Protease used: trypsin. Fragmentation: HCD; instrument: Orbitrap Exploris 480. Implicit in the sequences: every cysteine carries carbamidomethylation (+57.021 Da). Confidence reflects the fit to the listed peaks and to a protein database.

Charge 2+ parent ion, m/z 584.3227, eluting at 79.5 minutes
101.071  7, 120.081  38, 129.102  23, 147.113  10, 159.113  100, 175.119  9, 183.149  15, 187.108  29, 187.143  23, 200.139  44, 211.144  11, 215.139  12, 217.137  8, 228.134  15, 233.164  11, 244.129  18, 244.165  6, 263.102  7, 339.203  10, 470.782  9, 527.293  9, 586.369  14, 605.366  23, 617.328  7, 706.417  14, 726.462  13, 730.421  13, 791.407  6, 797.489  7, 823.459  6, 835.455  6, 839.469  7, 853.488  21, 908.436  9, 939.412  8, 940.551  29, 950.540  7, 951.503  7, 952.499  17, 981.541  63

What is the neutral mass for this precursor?
Neutral mass = 2 × (m/z − 1.00728) = 1166.631 Da.

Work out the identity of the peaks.
* 120.081 = imm(F)
* 129.102 = y1-H2O
* 147.113 = y1
* 159.113 = a2
* 187.108 = b2
* 187.143 = int TL-CO
* 215.139 = int TL
* 228.134 = int VGA
* 244.129 = b3
* 605.366 = y5
* 706.417 = y6
* 853.488 = y7
* 981.541 = y9

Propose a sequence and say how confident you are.
SVGAFTPTLFK, confident